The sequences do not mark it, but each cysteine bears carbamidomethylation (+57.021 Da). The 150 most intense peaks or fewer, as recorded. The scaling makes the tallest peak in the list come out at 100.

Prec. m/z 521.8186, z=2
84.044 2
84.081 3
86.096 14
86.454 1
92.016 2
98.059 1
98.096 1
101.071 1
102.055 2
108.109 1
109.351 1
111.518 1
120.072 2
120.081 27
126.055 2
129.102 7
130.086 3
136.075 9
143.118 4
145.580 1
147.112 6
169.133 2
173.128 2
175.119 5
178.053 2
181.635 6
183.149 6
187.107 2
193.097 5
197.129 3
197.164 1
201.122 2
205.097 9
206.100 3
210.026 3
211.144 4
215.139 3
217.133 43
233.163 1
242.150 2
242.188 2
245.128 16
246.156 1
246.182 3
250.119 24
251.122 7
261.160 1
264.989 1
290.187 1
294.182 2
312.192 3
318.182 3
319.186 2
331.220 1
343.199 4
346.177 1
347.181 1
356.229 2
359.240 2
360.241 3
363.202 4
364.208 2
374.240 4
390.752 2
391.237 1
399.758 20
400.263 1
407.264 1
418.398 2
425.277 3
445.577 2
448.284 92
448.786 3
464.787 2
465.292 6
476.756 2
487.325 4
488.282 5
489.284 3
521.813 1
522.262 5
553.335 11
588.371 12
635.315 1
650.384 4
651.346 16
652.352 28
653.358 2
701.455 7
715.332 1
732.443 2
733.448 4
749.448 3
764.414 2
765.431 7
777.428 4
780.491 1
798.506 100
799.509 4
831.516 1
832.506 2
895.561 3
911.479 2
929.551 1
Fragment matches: 147.11 (y1), 246.18 (y2), 374.24 (y3), 487.33 (y4), 588.37 (y5), 701.46 (y6), 798.51 (y7), 399.76 (y7(2+)), 895.56 (y8), 448.28 (y8(2+)), 245.13 (b2), 129.10 (y1-18), 130.09 (y1-17), 356.23 (y3-18), 780.49 (y7-18), 390.75 (y7-18(2+)), 217.13 (a2), 183.15 (PI-28 internal), 197.13 (IT-18 internal), 211.14 (PI internal), 215.14 (IT internal), 242.15 (LQ internal), 294.18 (PIT-18 internal), 312.19 (PIT internal), 343.20 (TLQ internal), 425.28 (PITL internal), 553.34 (PITLQ internal), 650.38 (PPITLQ internal), 84.04 (imm Q-17), 84.08 (imm K-17), 86.10 (imm L/I), 101.07 (imm Q), 120.08 (imm F), 400.26 (y7(2+) isotope), 448.79 (y8(2+) isotope), 799.51 (y7 isotope)
Leading candidate: FPPITLQVK
Confidence in the match: 99%
Runners-up: none found
Modifications: none
Formula: C51H83N11O12
Precursor error: +0.4 ppm
Matched intensity: 64%
Bonds covered: 8 of 8
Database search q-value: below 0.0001
Species: Mus musculus

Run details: Sample from Mus musculus. Sample conditions: material: keratinocytes; genotype: Cre-inducible TurboID-MAP3K1 transgenic. Proteolysis was carried out with trypsin. Run on Orbitrap Eclipse, fragmented with HCD.